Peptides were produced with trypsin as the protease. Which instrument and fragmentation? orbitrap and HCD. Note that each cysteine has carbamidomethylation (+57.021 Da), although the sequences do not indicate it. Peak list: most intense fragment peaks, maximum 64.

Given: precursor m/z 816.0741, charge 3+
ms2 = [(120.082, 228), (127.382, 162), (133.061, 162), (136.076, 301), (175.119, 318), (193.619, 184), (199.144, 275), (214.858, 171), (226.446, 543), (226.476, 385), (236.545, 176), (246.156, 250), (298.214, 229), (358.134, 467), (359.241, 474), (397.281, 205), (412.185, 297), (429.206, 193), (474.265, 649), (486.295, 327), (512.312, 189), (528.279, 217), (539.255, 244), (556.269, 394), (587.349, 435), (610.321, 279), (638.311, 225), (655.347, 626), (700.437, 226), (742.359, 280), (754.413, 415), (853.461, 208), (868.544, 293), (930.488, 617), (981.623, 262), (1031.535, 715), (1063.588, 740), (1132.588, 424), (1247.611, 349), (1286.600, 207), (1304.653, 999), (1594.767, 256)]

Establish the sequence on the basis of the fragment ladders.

Taking the precursor at m/z 816.0741 with its charge of 3+, we get a neutral mass of 2445.200 Da.

y ladder from the C-terminus, baseline water + proton = 19.018:
y1 175.119: +156.101 = R
y2 246.156: +71.037 = A
y3 359.241: +113.085 = L/I
y4 474.265: +115.024 = D
y5 587.349: +113.084 = L/I
y6 700.437: +113.088 = L/I
y8 930.488: +230.051 = perhaps D + D
y9 1031.535: +101.047 = T
y10 1132.588: +101.053 = T
y11 1247.611: +115.023 = D
Delta (MH+ - last y): 1198.60 = residues left unassigned

b ions: N-terminus first, starting mass one proton (1.007):
b? 358.134: +357.127 = residues left unassigned
b? 556.269: +198.135 = perhaps V + V
b? 655.347: +99.078 = V
b? 754.413: +99.066 = V

b 754.413 plus y 1247.611 differs from the neutral mass plus two protons by 445.19 = residues left unassigned

What the steps support is [gap 357.127][gap 198.135]VV[gap 445.19]DTT[gap 230.051]LLDLAR; they leave the rest open. Leu and Ile weigh the same, so both are written L.

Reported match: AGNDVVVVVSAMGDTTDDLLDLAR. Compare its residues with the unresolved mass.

Gap 357.127 -> AGND (357.128)
Gap 198.135 -> VV (198.137)
Gap 445.19 -> VSAMG (445.200)
Gap 230.051 -> DD (230.054)
Total: 2445.206 Da calculated, 2445.200 Da from the precursor.

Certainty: 99%
Ions assigned: 1304.653 y12; 1031.535 y9; 474.265 y4; 655.347 b7; 930.488 y8; 359.241 y3; 358.134 b4; 587.349 y5; 1132.588 y10; 754.413 b8; 556.269 b6; 1247.611 y11; 175.119 y1; 199.144 internal-VV; 246.156 y2; 539.255 b6-NH3; 298.214 internal-VVV; 700.437 y6; 638.311 b7-NH3; 528.279 a6; 853.461 b9; 1286.600 y12-H2O; 397.281 internal-VVVV